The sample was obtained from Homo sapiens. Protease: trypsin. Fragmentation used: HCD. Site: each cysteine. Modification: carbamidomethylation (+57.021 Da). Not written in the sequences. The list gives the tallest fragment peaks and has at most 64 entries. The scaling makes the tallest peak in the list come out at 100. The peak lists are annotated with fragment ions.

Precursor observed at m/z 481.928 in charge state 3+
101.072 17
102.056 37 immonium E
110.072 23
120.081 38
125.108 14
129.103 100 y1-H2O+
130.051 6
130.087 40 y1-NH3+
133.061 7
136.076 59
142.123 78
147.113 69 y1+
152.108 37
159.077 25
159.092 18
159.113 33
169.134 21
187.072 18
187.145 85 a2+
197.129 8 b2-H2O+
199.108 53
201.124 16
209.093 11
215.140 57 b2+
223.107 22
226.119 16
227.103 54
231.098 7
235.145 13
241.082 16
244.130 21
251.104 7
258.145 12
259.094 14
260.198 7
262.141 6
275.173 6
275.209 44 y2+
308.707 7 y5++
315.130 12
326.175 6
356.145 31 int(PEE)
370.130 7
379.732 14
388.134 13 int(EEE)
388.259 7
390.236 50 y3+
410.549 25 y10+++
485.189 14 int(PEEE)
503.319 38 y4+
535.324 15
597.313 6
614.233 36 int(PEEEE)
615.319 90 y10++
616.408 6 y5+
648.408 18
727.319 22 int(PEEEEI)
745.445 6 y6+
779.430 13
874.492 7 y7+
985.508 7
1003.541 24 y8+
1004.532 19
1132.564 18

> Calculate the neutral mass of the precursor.
Neutral mass = 3 × (m/z − 1.00728) = 1442.762 Da.

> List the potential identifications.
{"LTPEEEEILN[Deamidated]KK": "99%"}